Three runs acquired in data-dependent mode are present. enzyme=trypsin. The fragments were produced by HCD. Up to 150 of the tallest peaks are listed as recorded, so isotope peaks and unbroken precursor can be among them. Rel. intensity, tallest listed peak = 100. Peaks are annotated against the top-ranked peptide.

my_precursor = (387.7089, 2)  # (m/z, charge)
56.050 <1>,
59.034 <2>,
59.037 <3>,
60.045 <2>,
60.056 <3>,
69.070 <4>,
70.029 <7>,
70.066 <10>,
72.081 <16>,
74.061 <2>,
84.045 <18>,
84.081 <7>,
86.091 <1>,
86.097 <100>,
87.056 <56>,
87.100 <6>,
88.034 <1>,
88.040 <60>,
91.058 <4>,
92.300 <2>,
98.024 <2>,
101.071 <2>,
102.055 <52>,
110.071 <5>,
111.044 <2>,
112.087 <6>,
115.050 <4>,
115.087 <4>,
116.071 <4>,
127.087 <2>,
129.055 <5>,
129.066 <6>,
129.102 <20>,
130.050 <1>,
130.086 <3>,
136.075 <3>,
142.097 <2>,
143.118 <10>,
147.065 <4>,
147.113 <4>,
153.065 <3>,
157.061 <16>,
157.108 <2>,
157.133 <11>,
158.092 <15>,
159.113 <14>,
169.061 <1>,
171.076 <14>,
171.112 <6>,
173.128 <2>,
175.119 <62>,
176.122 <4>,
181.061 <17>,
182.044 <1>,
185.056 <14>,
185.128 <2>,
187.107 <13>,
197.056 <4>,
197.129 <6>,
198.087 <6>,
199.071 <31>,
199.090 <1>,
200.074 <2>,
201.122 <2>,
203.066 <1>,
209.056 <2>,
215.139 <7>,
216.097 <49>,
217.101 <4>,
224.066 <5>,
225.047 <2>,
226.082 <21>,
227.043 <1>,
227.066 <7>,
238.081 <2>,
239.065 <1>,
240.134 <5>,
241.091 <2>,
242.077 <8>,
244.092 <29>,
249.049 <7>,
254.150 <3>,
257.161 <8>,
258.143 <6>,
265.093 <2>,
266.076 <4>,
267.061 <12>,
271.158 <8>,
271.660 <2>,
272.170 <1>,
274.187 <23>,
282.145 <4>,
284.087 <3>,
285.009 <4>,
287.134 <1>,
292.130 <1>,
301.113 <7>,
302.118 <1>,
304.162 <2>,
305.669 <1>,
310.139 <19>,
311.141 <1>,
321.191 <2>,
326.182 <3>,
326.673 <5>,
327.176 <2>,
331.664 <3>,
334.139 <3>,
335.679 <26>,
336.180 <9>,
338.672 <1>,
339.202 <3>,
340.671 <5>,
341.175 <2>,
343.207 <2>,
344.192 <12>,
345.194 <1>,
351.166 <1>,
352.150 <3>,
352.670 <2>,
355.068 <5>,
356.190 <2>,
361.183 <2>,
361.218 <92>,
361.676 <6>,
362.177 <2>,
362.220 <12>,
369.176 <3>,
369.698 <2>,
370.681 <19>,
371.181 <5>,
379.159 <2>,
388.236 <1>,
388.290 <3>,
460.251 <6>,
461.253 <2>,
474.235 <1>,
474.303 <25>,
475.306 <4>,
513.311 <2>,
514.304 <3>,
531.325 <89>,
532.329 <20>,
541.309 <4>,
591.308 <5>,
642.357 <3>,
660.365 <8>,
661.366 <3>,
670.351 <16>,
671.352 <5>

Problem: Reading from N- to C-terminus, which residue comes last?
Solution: It is arginine (R).

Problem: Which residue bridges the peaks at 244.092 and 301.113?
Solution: Gap: 57.021 | Match: glycine (G) | Residue mass: 57.021

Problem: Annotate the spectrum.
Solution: 175.119 y1+ +R, 274.187 y2+ +V, 361.218 y3+ +S, 474.303 y4+ +I, 531.325 y5+ +G, 660.365 y6+ +E, 244.092 b2+ +NE, 301.113 b3+ +G, 157.108 y1-H2O+, 158.092 y1-NH3+, 257.161 y2-NH3+, 343.207 y3-H2O+, 344.192 y3-NH3+, 513.311 y5-H2O+, 642.357 y6-H2O+, 226.082 b2-H2O+, 227.066 b2-NH3+, 284.087 b3-NH3+, 87.056 a1+, 216.097 a2+, 143.118 internal GI-CO, 159.113 internal SV-CO, 171.112 internal GI, 173.128 internal IS-CO, 187.107 internal SV, 201.122 internal IS, 240.134 internal GIS-H2O, 258.143 internal GIS, 60.045 imm(S), 72.081 imm(V), 84.045 imm(E-H2O), 86.097 imm(L/I), 102.055 imm(E), 112.087 imm(R-NH3), 87.100 imm(L/I) iso1, 176.122 y1+ iso1, 217.101 a2+ iso1, 302.118 b3+ iso1, 345.194 y3-NH3+ iso1, 362.220 y3+ iso1, 475.306 y4+ iso1, 532.329 y5+ iso1, 661.366 y6+ iso1

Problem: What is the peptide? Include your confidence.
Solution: {"NEGISVR": "very high"}

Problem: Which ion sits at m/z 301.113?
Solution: At m/z 301.113: b3+, corresponding to the first 3 residues (NEG), charge 1+.

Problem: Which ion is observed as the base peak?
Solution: The ion observed at m/z 86.097 is imm(L/I). It represents the immonium ion of leucine or isoleucine.